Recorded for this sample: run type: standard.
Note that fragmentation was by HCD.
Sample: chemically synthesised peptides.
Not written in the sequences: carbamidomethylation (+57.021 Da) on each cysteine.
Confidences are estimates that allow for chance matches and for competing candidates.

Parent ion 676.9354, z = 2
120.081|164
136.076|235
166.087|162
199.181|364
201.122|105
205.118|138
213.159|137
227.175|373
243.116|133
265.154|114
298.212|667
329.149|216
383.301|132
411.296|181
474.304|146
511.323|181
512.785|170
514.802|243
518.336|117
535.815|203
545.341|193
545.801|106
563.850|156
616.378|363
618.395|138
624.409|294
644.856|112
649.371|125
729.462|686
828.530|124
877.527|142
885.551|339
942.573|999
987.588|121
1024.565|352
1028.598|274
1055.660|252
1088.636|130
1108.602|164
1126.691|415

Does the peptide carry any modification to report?
Negative.

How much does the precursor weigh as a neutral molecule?
By the relation M = (m/z − 1.00728) × 2, M is 1351.856 Da.

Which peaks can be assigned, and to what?
y2 +SV 205.118 | y4 +RI 474.304 | y5 +A 545.341 | y6 +A 616.378 | y7 +I 729.462 | y8 +V 828.530 | y9 +G 885.551 | y10 +G 942.573 | y11 +L 1055.660 | y12 +A 1126.691 | y12^2+ 563.850 | b2 +LI 227.175 | b3 +A 298.212 | b4 +L 411.296 | b7 +GGV 624.409 | b11^2+ 518.336 | b13^2+ +IS 618.395 | a2 199.181 | a4 383.301 | int(IS) 201.122 | int(VI) 213.159

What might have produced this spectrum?
* LIALGGVIAARISV (prob. 0.99)

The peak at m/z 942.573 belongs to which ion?
The annotation at m/z 942.573 is y10, which stands for the last 10 residues (GGVIAARISV), charge 1+.

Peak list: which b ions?
b2, b3, b4, b7, b11 and b13.

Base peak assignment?
Peak at m/z 942.573, assigned y10: the last 10 residues (GGVIAARISV), charge 1+.

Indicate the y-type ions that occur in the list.
y2, y4, y5, y6, y7, y8, y9, y10, y11 and y12.